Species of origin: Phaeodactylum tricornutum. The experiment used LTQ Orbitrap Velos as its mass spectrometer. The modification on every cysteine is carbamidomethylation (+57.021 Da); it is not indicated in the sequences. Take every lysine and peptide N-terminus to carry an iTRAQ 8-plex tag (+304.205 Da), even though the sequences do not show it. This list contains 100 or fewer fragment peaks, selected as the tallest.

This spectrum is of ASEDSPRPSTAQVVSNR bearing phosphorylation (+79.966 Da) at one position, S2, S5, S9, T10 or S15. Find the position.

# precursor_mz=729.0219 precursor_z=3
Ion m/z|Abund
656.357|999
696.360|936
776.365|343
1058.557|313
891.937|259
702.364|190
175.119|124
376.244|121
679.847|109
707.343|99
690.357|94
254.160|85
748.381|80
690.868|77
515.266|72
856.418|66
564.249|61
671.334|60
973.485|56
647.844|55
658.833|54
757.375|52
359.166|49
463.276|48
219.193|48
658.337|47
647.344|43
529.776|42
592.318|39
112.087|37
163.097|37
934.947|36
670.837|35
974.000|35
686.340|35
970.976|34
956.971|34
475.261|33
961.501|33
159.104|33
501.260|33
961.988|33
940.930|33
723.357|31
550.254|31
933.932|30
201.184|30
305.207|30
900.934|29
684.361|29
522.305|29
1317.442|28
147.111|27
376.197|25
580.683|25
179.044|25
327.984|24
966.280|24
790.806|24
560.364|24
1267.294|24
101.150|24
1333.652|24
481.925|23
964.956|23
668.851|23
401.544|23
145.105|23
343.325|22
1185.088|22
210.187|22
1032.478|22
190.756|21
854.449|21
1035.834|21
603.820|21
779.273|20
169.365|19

The ion evidence from b2 at 463.276, b3 at 592.318 and b4 at 707.343 matches a modified S5 and not a modification on S2. When tested against b7²⁺ at 564.249, y12²⁺ at 656.357 and y10 at 1058.557, the placement at S5 holds and the placement at S9 does not. The signal assigned to b7²⁺ at 564.249, y12²⁺ at 656.357 and y10 at 1058.557 is compatible with S5 and not with T10. The modification lies on S5, hence ASEDS[Phospho]PRPSTAQVVSNR.

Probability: 99%
Ions assigned: y1 175.119, y3 376.197, y4 475.261, y6 702.364, y9 961.501, y10 1058.557, y10²⁺ 529.776, y12²⁺ 656.357, b1 376.244, b2 463.276, b3 592.318, b4 707.343, b7²⁺ 564.249, y3-NH3 359.166, y6-H2O 684.361, y12-H2O²⁺ 647.344, y12-NH3²⁺ 647.844, y13-H3PO4²⁺ 690.868, y14-H3PO4²⁺ 748.381, b5-H3PO4 776.365, b7-H3PO4²⁺ 515.266, b12-H3PO4²⁺ 757.375, b14-H3PO4²⁺ 856.418, b16-H3PO4²⁺ 956.971, parent-H3PO4³⁺ 696.360, parent-NH3³⁺ 723.357, int PR 254.160, imm. R-NH3 112.087, cleaved tag 305.207